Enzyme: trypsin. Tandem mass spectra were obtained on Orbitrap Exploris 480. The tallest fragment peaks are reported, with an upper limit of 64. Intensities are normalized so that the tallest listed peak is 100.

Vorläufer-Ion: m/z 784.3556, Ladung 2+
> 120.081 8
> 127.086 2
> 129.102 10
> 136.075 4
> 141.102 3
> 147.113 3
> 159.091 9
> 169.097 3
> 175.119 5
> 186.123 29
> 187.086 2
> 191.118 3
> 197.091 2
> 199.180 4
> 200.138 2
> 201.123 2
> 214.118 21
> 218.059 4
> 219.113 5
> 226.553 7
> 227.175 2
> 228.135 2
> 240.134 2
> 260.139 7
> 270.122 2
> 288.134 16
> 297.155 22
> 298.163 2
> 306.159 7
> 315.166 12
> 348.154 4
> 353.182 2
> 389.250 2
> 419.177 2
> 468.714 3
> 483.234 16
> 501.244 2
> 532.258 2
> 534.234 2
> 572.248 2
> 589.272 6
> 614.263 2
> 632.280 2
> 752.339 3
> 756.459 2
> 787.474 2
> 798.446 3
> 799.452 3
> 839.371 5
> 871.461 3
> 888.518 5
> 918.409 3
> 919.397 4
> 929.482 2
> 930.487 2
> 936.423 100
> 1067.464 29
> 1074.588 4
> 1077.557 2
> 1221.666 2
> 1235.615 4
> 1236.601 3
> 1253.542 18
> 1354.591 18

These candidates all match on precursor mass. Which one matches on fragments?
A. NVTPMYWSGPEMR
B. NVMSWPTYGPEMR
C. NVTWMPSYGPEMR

Answer: C

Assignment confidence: 99%
Peak labels: 136.075 Imm-Y | 159.091 Imm-W | 175.119 y1+ | 186.123 a2+ | 197.091 b2-NH3+ | 201.123 int(VT) | 214.118 b2+ | 260.139 int(TW-CO) | 270.122 int(TW-H2O) | 288.134 int(TW) | 297.155 b3-H2O+ | 306.159 y2+ | 315.166 b3+ | 419.177 int(TWM) | 468.714 y8++ | 483.234 b4-H2O+ | 501.244 b4+ | 532.258 y4+ | 534.234 y9++ | 572.248 y5-NH3+ | 589.272 y5+ | 632.280 b5+ | 752.339 y6+ | 839.371 y7+ | 918.409 y8-H2O+ | 919.397 y8-NH3+ | 936.423 y8+ | 1067.464 y9+ | 1253.542 y10+ | 1354.591 y11+
Apparently also in the isolation window: FAEFWTVDAINKK, charge 2, m/z 784.91; its peaks: 147.113 y1+ | 219.113 b2+ | 348.154 b3+ | 389.250 y3+ | 888.518 y8+ | 1074.588 y9+ | 1221.666 y10+